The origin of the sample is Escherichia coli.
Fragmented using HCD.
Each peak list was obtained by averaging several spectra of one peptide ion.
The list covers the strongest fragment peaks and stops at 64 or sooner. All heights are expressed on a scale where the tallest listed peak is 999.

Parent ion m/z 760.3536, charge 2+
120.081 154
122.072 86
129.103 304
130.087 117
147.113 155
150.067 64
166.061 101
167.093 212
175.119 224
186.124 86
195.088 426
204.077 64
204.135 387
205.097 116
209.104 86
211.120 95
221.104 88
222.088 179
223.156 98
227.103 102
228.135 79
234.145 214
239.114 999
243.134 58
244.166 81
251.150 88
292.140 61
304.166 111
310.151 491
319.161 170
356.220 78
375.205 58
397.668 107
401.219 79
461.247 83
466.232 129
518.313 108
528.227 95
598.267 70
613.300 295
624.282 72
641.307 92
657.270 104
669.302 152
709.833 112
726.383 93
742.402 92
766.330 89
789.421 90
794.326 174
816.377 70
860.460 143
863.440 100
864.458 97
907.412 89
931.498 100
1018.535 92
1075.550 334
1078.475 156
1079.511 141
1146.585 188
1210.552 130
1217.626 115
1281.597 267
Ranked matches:
  THAMTDHIFFDGK (almost certain)
Chemical formula: C68H98N18O20S; Residues whose order the peaks leave open: T5-D6
Annotation: b2 at 239.114, b3 at 310.151, y2 at 204.135, y1-H2O at 129.103, y5 at 613.300, y11 at 1281.597, b7 at 794.326, y3 at 319.161, y1 at 147.113, F immonium at 120.081, y9 at 1079.511, y10 at 1210.552, y4 at 466.232, y1-NH3 at 130.087, y12++ at 709.833, b7++ at 397.668, b6 at 657.270, y7 at 863.440, internal HI-CO at 223.156, y7 13C at 864.458, a2 at 211.120, y6 at 726.383, y11++ at 641.307, b8 at 907.412, a7 at 766.330, internal HI at 251.150, b2-H2O at 221.104, y2-H2O at 186.124, internal HA at 209.104, b3-H2O at 292.140